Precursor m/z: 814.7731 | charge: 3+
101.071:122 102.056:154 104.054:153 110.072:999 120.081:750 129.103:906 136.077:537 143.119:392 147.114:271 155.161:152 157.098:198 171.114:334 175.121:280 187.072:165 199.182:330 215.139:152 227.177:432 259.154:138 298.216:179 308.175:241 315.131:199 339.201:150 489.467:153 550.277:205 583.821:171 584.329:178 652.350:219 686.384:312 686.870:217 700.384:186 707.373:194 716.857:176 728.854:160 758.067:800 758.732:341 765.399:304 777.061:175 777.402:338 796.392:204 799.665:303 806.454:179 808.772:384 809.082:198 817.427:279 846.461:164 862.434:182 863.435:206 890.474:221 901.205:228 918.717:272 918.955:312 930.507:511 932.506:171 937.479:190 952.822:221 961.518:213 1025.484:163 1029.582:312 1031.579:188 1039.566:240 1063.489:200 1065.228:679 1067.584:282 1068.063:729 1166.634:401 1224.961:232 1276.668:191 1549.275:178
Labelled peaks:
175.121 y1 +R
686.384 y6
817.427 y7 +M
930.507 y8 +I
1029.582 y9 +V
1166.634 y10 +H
583.821 y10²⁺
652.350 y11²⁺ +H
890.474 y15²⁺
1039.566 y18²⁺ +NAL
1068.063 y19²⁺ +G
758.067 y20³⁺ +H
171.114 b2 +LG
308.175 b3 +H
550.277 b6 +GNA
863.435 b9 +LAQ[Deamidated]
1276.668 b12 +IYH
707.373 b13²⁺ +H
918.955 b17-NH3²⁺
143.119 a2
808.772 p-H2O³⁺
809.082 p-NH3³⁺
102.056 imm E
104.054 imm M
110.072 imm H
136.077 imm Y
Proposed peptide: LGHGNALAQ[Deamidated]IYHHVIMPLATER 80%
Neutral mass: 2441.297 Da

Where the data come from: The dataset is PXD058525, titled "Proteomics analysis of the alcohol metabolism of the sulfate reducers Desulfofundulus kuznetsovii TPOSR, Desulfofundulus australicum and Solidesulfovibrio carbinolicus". Recorded for this sample: material: cells; genotype: wild type; treatment: electron donor: methanol; dose: 20 mM; medium: sulfate basal medium with cobalt and vitamin B12; time: mid-exponential phase. Digested with trypsin. Instrument: Orbitrap Exploris 480; fragmentation: HCD.